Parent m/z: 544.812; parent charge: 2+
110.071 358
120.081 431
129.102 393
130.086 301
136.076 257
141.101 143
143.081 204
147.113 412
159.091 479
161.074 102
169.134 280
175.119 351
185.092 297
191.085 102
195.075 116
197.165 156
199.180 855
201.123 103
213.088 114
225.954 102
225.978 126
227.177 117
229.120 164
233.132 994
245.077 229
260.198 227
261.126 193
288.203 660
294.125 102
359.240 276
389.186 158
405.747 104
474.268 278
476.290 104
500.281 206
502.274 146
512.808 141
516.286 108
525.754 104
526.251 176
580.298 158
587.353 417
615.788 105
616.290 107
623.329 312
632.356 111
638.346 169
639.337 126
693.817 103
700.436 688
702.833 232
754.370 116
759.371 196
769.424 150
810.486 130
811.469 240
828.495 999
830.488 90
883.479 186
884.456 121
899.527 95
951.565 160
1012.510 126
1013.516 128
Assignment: M[Oxidation]IQLIDIAR
Match probability: 99%
Molecular formula: C47H85N13O14S; Bond coverage: 6 of 8; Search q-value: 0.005; Order not shown by the fragments: M1-I2, I7-A8
Explained peaks:
110.071 358 none
120.081 431 none
129.102 393 none
130.086 301 none
136.076 257 none
141.101 143 none
143.081 204 none
147.113 412 none
159.091 479 none
161.074 102 none
169.134 280 none
175.119 351 y1
185.092 297 none
191.085 102 none
195.075 116 none
197.165 156 none
199.180 855 none
201.123 103 none
213.088 114 none
225.954 102 none
225.978 126 none
227.177 117 none
229.120 164 none
233.132 994 a2
245.077 229 none
260.198 227 none
261.126 193 b2
288.203 660 none
294.125 102 none
359.240 276 y3
389.186 158 b3
405.747 104 y7-H2O++
474.268 278 y4
476.290 104 none
500.281 206 none
502.274 146 b4
512.808 141 parent-CH4SO++
516.286 108 none
525.754 104 none
526.251 176 none
580.298 158 none
587.353 417 y5
615.788 105 none
616.290 107 none
623.329 312 none
632.356 111 none
638.346 169 none
639.337 126 none
693.817 103 none
700.436 688 y6
702.833 232 none
754.370 116 none
759.371 196 none
769.424 150 none
810.486 130 y7-H2O
811.469 240 y7-NH3
828.495 999 y7
830.488 90 none
883.479 186 none
884.456 121 none
899.527 95 none
951.565 160 none
1012.510 126 none
1013.516 128 none

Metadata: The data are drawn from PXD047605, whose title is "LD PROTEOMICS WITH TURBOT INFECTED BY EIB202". Taxon: Scophthalmus maximus. Experimental condition: material: liver lipid droplets; time: 48 hours post-injection; treatment: PBS injection (control). Protease for the digest: trypsin. Precursors were fragmented using HCD; instrument: Q Exactive HF.